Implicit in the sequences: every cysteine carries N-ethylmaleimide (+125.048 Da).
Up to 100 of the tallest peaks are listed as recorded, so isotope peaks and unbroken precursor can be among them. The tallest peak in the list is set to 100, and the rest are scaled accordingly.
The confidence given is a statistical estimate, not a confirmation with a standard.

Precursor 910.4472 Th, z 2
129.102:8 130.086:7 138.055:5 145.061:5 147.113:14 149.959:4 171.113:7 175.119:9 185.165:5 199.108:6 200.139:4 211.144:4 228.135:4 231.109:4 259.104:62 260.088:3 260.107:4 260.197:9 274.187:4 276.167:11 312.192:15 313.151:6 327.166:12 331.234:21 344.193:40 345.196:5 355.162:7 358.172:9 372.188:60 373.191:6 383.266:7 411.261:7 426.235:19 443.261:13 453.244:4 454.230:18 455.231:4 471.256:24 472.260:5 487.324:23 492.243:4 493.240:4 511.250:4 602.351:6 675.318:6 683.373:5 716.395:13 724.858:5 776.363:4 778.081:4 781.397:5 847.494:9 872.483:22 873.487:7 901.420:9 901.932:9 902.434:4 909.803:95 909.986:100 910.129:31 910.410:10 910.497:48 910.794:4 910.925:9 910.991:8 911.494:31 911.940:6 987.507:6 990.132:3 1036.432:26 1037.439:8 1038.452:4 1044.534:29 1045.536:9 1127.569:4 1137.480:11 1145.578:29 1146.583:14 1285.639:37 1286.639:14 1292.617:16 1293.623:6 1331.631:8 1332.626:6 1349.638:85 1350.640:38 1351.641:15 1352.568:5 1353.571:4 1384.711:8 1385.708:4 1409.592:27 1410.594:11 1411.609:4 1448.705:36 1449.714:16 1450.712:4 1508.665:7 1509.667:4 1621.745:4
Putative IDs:
  SGNIVGM[Oxidation]TGDGVNDGVALK, confident
Molecular formula: C74H126N22O29S | Calculated mass: 1818.8782 Da | Share of listed intensity explained: 56% | Bonds covered: 15 of 18 | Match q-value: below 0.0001 | Residues whose order the peaks leave open: S1-G2, G11-V12, G15-V16
Fragment ions:
- y(14)+, 1349.64
- b(3)+, 259.10
- b(4)+, 372.19
- a(4)+, 344.19
- y(14)+ isotope, 1350.64
- y(14)-CH4SO+, 1285.64
- y(15)+, 1448.71
- y(11)+, 1044.53
- y(12)+, 1145.58
- b(5)+, 471.26
- y(5)+, 487.32
- y(9)+, 872.48
- y(3)+, 331.23
- b(5)-NH3+, 454.23
- y(13)+, 1292.62
- y(15)+ isotope, 1449.71
- y(14)+ 2nd isotope, 1351.64
- y(12)+ isotope, 1146.58
- y(14)-CH4SO+ isotope, 1286.64
- y(1)+, 147.11
- y(7)+, 716.40
- a(5)+, 443.26
- y(2)+, 260.20
- y(11)+ isotope, 1045.54
- y(1)-H2O+, 129.10
- y(14)-H2O+, 1331.63
- y(15)-CH4SO+, 1384.71
- y(9)+ isotope, 873.49
- VA internal, 171.11
- y(1)-NH3+, 130.09
- b(4)-NH3+, 355.16
- y(6)+, 602.35
- y(14)-H2O+ isotope, 1332.63
- b(4)+ isotope, 373.19
- b(7)+, 675.32
- y(10)+, 987.51
- y(13)+ isotope, 1293.62
- a(4)+ isotope, 345.20
- b(2)+, 145.06
- y(16)++, 781.40
- b(5)+ isotope, 472.26
- y(15)++, 724.86
- NI-CO internal, 200.14
- y(15)-CH4SO+ isotope, 1385.71
- NI internal, 228.14
- a(3)+, 231.11
- b(5)-NH3+ isotope, 455.23
- y(15)+ 2nd isotope, 1450.71
- b(8)+, 776.36
- y(12)-H2O+, 1127.57
- b(6)-NH3+, 511.25
- b(3)+ isotope, 260.11
- b(5)-H2O+, 453.24

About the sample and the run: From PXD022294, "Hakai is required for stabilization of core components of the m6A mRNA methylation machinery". The material is from Drosophila melanogaster. Conditions of this sample: strain: S2R+; material: cells; genotype: control knockdown (lacZ dsRNA). Enzyme used for proteolysis: trypsin. Data were collected with HCD fragmentation on Q Exactive Plus.